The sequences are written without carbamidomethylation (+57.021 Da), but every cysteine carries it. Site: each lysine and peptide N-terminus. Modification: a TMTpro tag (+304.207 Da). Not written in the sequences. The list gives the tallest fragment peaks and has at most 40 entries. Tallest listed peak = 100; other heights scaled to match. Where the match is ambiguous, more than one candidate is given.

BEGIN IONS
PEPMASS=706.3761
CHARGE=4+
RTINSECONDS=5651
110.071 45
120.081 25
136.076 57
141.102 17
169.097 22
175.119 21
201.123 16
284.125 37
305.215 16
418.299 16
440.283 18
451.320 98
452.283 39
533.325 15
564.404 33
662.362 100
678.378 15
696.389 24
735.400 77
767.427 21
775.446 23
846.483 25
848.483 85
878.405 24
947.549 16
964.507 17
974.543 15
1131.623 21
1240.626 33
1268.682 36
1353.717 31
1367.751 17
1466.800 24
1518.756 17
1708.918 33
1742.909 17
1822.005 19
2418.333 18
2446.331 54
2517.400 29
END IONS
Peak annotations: y1 = 175.119, y6 = 662.362, y7 = 775.446, y8 = 846.483, y9 = 974.543, b1 = 452.283, b3 = 678.378, b4 = 735.400, b5 = 848.483, b6 = 947.549, PEG internal = 284.125, imm F = 120.081, cleaved tag = 305.215
Rank 1: FPEGLVTGSLPASCQQALPFGSVR
Reliability: 0.90
Competing matches: none found
Elemental formula: C120[13C]7H201N31[15N]2O37S
Mass error: -0.2 ppm

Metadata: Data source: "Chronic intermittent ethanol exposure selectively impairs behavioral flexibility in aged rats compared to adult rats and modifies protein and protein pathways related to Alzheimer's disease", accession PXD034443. Sampled organism(s): Rattus norvegicus. Experimental condition: material: hippocampus; time: aged (70 weeks old at start); tmt mix: ethanol gavage and water gavage rats; fraction: 13. Proteins were proteolysed with trypsin. Analysis was carried out on Q Exactive HF.